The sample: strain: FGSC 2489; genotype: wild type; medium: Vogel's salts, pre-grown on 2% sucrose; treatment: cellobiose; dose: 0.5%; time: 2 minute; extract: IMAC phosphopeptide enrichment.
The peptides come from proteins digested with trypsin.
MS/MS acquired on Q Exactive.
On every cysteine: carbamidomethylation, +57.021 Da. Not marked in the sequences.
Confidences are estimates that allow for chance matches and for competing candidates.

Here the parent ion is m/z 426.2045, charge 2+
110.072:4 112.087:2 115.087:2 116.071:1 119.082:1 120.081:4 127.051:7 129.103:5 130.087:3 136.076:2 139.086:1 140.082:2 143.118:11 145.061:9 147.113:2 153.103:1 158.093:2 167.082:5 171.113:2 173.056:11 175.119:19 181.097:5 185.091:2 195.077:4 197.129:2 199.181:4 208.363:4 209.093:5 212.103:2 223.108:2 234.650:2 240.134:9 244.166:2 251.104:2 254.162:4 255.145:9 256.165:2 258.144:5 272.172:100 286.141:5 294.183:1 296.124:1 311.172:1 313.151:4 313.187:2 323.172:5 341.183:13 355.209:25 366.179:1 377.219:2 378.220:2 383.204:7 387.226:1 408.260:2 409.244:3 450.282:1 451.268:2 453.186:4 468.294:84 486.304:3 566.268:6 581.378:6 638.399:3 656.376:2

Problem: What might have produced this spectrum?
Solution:
1) DGLLT(ph)PR [high, 99%]

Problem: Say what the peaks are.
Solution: 112.087: imm. R-NH3; 143.118: int. GL-CO; 145.061: a2; 158.093: y1-NH3; 171.113: int. GL; 173.056: b2; 175.119: y1; 234.650: y4-H3PO4^2; 254.162: y2-H2O; 255.145: y2-NH3; 258.144: a3; 272.172: y2; 286.141: b3; 355.209: y3-H3PO4; 377.219: precursor-H3PO4^2; 453.186: y3; 468.294: y4-H3PO4; 566.268: y4; 581.378: y5-H3PO4; 638.399: y6-H3PO4

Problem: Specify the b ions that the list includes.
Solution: b2 and b3.